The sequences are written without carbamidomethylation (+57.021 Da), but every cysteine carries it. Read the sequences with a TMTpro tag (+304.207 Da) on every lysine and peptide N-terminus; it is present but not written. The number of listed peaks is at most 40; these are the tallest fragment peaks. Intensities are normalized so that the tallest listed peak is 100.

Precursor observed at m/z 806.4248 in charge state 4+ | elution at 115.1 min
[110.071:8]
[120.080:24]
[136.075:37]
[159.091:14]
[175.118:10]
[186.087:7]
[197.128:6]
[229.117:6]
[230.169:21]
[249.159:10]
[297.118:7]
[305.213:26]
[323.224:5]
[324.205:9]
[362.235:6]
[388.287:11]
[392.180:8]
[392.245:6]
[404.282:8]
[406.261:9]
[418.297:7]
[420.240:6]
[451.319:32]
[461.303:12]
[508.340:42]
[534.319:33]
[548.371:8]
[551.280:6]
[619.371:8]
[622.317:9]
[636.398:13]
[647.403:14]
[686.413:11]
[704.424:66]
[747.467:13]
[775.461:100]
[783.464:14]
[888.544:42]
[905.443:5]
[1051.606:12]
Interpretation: TQLGAIYIDASCLTWEGQQFQGK, 0.99
Modifications: only the fixed ones
Molecular formula: C132[13C]14H226N32[15N]4O43S
Mass error: +0.8 ppm
Share of listed intensity explained: 77%
Cleavages seen: 11 of 22
Stretches of unproven order: I8-Q19
What each peak is: 775.461 (b5), 704.424 (b4), 888.544 (b6), 508.340 (y2), 136.075 (immonium Y), 534.319 (b2), 451.319 (y1), 305.213 (whole tag), 120.080 (immonium F), 647.403 (b3), 159.091 (immonium W), 783.464 (y4), 636.398 (y3), 747.467 (a5), 1051.606 (b7), 686.413 (b4-H2O), 406.261 (b1), 392.180 (int(YID)), 619.371 (y3-NH3), 186.087 (int(GQ)), 229.117 (int(ID))

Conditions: Source organism: Mus musculus. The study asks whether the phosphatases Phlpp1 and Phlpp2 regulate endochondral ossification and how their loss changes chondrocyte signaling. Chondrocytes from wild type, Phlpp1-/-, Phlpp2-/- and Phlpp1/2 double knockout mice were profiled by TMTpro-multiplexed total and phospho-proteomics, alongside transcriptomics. Cleaved with trypsin. Recorded on Orbitrap Fusion Lumos.